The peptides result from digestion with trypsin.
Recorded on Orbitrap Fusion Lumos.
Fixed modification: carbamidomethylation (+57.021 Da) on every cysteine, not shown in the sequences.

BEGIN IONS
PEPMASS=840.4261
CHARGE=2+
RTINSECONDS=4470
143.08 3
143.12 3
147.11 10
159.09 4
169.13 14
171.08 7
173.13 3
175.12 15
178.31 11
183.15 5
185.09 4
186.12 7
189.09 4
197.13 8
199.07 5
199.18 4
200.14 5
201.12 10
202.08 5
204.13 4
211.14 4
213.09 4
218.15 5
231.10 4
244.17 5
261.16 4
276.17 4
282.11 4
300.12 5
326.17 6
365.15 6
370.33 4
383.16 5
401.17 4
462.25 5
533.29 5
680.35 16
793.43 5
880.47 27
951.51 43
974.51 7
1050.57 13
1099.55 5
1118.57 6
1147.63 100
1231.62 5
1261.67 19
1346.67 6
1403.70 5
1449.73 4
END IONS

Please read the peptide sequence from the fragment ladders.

For precursor m/z 840.4261 and charge 2+: neutral mass 1678.838 Da.

y ladder, starting at 19.018 for water plus a proton, read from the C-terminus:
y1 175.12: +156.10 = R
y2 276.17: +101.05 = T
y3 462.25: +186.08 = W
y4 533.29: +71.04 = A
y5 680.35: +147.06 = F
y6 793.43: +113.08 = L/I
y7 880.47: +87.04 = S
y8 951.51: +71.04 = A
y9 1050.57: +99.06 = V
y10 1147.63: +97.06 = P
y11 1261.67: +114.04 = N
Gap from the last y ion to MH+: 418.17 = a stretch of undetermined residues

Together the steps give [418.17]NPVASLFAWTR, with each open stretch written as its mass. I and L are not distinguished.

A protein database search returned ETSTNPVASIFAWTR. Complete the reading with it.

418.17 = ETST (calculated 418.170)
Total: 1678.831 Da calculated, 1678.838 Da from the precursor.

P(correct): 0.99
Peak labels: 159.09 imm W, 169.13 PV-CO internal, 171.08 TS-H2O internal, 173.13 SI-CO internal, 175.12 y1, 189.09 TS internal, 197.13 PV internal, 201.12 SI internal, 213.09 b2-H2O, 231.10 b2, 261.16 IF internal, 276.17 y2, 300.12 b3-H2O, 401.17 b4-H2O, 462.25 y3, 533.29 y4, 680.35 y5, 793.43 y6, 880.47 y7, 951.51 y8, 1050.57 y9, 1147.63 y10, 1261.67 y11, 1449.73 y13